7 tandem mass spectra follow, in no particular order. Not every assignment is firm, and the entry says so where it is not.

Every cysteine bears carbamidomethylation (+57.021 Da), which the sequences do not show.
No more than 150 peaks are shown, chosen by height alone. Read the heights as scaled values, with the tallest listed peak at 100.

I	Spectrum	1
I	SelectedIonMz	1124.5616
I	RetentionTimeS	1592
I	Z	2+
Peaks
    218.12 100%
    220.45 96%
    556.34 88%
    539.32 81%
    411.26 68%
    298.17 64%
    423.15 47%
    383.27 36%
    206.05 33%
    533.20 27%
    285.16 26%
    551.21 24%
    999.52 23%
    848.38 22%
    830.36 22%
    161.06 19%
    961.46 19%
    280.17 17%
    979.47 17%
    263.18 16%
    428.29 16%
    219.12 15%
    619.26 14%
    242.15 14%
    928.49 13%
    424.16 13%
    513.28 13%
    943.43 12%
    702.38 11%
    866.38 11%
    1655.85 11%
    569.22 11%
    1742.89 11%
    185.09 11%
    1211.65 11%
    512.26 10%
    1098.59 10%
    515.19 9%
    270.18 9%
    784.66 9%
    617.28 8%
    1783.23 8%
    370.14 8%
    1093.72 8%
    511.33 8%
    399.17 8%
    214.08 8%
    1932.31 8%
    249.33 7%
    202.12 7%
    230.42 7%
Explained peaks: 513.28 = y5 | 928.49 = y9 | 999.52 = y10 | 1098.59 = y11 | 1655.85 = y16 | 1742.89 = y17
Shortlist:
* LGYTASSNNELVATSLNGPSPR, probability 0.90
Calculated mass: 2247.1131 Da

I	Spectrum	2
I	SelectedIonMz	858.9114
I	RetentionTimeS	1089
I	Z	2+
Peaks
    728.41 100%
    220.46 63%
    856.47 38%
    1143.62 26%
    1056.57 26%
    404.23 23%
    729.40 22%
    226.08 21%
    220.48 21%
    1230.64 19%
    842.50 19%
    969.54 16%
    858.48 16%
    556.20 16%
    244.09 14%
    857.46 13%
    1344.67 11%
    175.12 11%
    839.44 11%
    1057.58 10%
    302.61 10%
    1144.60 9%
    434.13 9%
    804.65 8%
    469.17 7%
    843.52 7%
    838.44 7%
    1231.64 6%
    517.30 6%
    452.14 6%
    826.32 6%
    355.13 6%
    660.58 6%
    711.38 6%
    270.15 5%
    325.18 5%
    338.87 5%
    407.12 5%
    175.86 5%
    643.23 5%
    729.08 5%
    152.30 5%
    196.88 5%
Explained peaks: 175.12 = y1 | 404.23 = y4 | 517.30 = y5 | 728.41 = y7 | 856.47 = y8 | 969.54 = y9 | 1056.57 = y10 | 1143.62 = y11 | 1230.64 = y12 | 1344.67 = y13 | 244.09 = b2 | 711.38 = y7-NH3 | 838.44 = y8-H2O | 839.44 = y8-NH3 | 226.08 = b2-H2O | 355.13 = b3-H2O | 469.17 = b4-H2O | 556.20 = b5-H2O | 643.23 = b6-H2O | 325.18 = PNL internal | 729.40 = y7 iso1 | 1057.58 = y10 iso1 | 1231.64 = y12 iso1
Shortlist:
* ENENSSSIQPNLSAAR, probability 0.99
Calculated mass: 1715.8075 Da

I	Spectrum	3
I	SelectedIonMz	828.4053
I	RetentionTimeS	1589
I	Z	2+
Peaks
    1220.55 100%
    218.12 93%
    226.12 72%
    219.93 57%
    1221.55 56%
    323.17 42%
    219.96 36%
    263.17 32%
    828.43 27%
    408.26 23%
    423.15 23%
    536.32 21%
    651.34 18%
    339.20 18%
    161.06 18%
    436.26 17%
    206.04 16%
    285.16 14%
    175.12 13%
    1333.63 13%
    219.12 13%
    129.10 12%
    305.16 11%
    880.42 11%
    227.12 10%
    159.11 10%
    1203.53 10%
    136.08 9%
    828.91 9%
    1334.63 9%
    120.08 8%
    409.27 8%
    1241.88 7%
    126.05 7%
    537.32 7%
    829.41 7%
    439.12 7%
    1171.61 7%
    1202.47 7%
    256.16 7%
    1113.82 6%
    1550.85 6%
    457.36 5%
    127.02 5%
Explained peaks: 175.12 = y1 | 536.32 = y4 | 651.34 = y5 | 880.42 = y7 | 1220.55 = y10 | 1333.63 = y11 | 323.17 = b3 | 436.26 = b4 | 1203.53 = y10-NH3 | 305.16 = b3-H2O | 408.26 = a4 | 339.20 = PQI internal | 120.08 = immonium F | 409.27 = a4 iso1 | 537.32 = y4 iso1 | 1221.55 = y10 iso1 | 1334.63 = y11 iso1
Shortlist:
* PPQIPNENDDLFTR, probability 0.90
Calculated mass: 1654.7951 Da

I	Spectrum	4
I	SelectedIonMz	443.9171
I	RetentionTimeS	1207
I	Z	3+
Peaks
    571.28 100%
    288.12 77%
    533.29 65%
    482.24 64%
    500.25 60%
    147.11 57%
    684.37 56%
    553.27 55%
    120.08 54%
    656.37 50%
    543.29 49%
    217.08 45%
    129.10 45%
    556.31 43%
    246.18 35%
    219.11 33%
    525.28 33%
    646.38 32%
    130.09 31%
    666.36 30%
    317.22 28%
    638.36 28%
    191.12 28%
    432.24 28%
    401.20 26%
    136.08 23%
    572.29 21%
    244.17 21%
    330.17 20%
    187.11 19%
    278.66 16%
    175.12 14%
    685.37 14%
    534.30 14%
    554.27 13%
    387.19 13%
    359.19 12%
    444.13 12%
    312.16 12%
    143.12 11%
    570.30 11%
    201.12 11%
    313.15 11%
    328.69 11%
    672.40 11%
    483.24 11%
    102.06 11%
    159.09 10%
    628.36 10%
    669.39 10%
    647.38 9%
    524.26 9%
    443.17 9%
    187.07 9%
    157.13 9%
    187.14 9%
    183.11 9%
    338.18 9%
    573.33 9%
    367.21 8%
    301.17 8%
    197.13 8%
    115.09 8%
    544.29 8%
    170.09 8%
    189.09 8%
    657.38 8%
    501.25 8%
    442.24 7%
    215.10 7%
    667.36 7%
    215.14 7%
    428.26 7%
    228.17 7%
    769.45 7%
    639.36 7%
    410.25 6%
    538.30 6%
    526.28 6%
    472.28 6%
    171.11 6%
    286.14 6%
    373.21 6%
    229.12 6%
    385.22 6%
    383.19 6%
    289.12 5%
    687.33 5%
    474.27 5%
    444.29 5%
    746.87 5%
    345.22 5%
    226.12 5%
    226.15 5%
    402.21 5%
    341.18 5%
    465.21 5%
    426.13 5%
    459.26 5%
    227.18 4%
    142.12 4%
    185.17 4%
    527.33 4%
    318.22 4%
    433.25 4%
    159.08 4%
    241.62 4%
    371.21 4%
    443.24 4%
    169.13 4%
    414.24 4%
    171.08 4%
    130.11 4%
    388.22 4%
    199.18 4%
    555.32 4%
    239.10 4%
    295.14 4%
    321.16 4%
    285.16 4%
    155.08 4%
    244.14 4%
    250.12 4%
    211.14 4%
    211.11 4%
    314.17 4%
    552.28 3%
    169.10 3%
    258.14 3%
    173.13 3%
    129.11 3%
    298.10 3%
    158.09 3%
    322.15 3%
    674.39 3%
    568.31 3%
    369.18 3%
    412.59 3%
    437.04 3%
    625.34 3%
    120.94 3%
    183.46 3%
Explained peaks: 147.11 = y1 | 246.18 = y2 | 317.22 = y3 | 432.24 = y4 | 533.29 = y5 | 646.38 = y6 | 229.12 = b2 | 385.22 = b3 | 500.25 = b4 | 571.28 = b5 | 684.37 = b6 | 129.10 = y1-H2O | 130.09 = y1-NH3 | 228.17 = y2-H2O | 258.14 = y5-H2O(2+) | 628.36 = y6-H2O | 211.11 = b2-H2O | 367.21 = b3-H2O | 482.24 = b4-H2O | 241.62 = b4-H2O(2+) | 553.27 = b5-H2O | 666.36 = b6-H2O | 102.06 = a1 | 201.12 = a2 | 543.29 = a5 | 656.37 = a6 | 143.12 = AV-CO internal | 159.08 = DA-CO internal | 171.11 = AV internal | 187.07 = DA internal | 187.14 = LT-CO internal | 189.09 = TD-CO internal | 197.13 = LT-H2O internal | 199.18 = IL-CO internal | 215.14 = LT internal | 217.08 = TD internal | 227.18 = IL internal | 286.14 = DAV internal | 288.12 = TDA internal | 312.16 = LTD-H2O internal | 330.17 = LTD internal | 371.21 = VRD internal | 387.19 = TDAV internal | 401.20 = LTDA internal | 442.24 = VRDA internal | 129.11 = immonium R | 130.11 = y1-H2O iso1 | 289.12 = TDA internal iso1 | 318.22 = y3 iso1 | 402.21 = LTDA internal iso1 | 433.25 = y4 iso1 | 483.24 = b4-H2O iso1 | 501.25 = b4 iso1 | 534.30 = y5 iso1 | 544.29 = a5 iso1 | 554.27 = b5-H2O iso1 | 572.29 = b5 iso1 | 647.38 = y6 iso1 | 657.38 = a6 iso1 | 667.36 = b6-H2O iso1 | 685.37 = b6 iso1
Shortlist:
* EVRDAILTDAVK, probability 0.99
Calculated mass: 1328.7300 Da

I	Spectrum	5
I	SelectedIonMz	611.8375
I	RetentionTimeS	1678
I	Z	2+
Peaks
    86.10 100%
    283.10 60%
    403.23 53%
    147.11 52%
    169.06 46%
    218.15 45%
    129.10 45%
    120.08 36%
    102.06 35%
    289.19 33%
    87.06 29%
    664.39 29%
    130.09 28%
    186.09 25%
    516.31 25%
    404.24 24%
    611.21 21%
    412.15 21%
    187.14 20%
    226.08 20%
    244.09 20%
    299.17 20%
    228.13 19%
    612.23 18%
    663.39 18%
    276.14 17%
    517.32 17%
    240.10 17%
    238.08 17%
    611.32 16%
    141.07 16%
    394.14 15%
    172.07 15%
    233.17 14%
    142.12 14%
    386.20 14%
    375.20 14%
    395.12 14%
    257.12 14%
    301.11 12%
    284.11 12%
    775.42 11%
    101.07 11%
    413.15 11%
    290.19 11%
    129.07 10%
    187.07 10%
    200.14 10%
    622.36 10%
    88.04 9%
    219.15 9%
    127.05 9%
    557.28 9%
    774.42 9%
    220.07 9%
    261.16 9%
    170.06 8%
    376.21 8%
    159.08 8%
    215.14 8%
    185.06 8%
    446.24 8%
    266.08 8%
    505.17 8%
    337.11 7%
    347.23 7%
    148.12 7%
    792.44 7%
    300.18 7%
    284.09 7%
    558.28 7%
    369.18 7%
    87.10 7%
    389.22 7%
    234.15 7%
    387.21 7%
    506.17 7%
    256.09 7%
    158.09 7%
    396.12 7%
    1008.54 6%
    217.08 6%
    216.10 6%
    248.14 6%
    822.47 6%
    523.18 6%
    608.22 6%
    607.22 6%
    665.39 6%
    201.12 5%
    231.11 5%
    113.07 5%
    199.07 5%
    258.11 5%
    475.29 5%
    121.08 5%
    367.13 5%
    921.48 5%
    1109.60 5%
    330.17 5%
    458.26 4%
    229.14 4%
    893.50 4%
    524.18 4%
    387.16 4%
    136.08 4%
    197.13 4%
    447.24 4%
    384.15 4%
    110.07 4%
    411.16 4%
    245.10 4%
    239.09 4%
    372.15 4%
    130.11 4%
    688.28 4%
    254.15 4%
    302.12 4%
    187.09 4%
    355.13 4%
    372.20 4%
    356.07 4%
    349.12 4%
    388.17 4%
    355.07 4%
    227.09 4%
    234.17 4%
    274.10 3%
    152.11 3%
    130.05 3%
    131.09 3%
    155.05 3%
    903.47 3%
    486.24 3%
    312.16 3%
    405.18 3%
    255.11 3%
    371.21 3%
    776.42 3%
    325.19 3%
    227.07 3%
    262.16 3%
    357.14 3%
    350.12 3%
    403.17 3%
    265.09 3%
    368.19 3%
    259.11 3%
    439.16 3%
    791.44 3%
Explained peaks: 147.11 = y1 | 234.15 = y2 | 347.23 = y3 | 475.29 = y4 | 622.36 = y5 | 822.47 = y7 | 893.50 = y8 | 1008.54 = y9 | 1109.60 = y10 | 215.14 = b2 | 330.17 = b3 | 129.10 = y1-H2O | 130.09 = y1-NH3 | 458.26 = y4-NH3 | 403.23 = y7-NH3(2+) | 197.13 = b2-H2O | 312.16 = b3-H2O | 187.14 = a2 | 256.09 = DAS-H2O internal | 274.10 = DAS internal | 389.22 = LFQ internal | 86.10 = immonium L/I | 88.04 = immonium D | 101.07 = immonium Q | 120.08 = immonium F | 87.10 = immonium L/I iso1 | 121.08 = immonium F iso1 | 130.11 = y1-H2O iso1 | 131.09 = y1-NH3 iso1 | 148.12 = y1 iso1
Shortlist:
* ITDASLFQLSK, probability 0.99
Calculated mass: 1221.6605 Da

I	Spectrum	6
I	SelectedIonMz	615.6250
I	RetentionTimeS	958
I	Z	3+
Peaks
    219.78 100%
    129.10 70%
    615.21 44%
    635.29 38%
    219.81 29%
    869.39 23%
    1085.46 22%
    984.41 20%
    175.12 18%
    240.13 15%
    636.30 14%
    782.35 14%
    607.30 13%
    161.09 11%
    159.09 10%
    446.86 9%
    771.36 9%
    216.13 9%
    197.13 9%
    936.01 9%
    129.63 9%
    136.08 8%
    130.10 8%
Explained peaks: 175.12 = y1 | 635.29 = y5 | 782.35 = y6 | 869.39 = y7 | 984.41 = y8 | 1085.46 = y9 | 607.30 = y10(2+) | 159.09 = b3(2+) | 161.09 = a2
Shortlist:
* TSKWEKTDSFSCNVR, probability 0.99
Calculated mass: 1843.8523 Da

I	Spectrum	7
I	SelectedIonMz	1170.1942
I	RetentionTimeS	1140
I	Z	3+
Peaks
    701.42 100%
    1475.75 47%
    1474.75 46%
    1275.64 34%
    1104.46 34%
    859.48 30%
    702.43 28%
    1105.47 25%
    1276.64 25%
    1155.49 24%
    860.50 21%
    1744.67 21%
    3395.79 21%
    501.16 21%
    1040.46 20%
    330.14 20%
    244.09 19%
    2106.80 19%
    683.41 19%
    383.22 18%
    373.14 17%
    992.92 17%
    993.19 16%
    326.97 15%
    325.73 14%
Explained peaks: 701.42 = y6 | 859.48 = y8 | 1275.64 = y12 | 1474.75 = y14 | 244.09 = b2 | 373.14 = b3 | 1104.46 = b9 | 683.41 = y6-H2O | 1040.46 = b9-CH4SO | 1155.49 = b10-CH4SO | 330.14 = SQN internal | 702.43 = y6 iso1 | 1105.47 = b9 iso1 | 1276.64 = y12 iso1 | 1475.75 = y14 iso1
Shortlist:
* (+42.01)-SNEVDRM(+15.99)DVDEDESQNIAQSSNQSAPVETKK, probability 0.60

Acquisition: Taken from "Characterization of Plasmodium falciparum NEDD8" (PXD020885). This one is from Saccharomyces cerevisiae. Experimental condition: strain: BY4741; material: anti-HA immunoprecipitate of cell lysate; genotype: rub1 deletion expressing HA-tagged yeast Rub1; treatment: anti-HA immunoprecipitation; medium: YPD; extract: in-gel tryptic digest. Protein digestion was performed with trypsin. The instrument in this experiment was Q Exactive HF; ions were fragmented by HCD.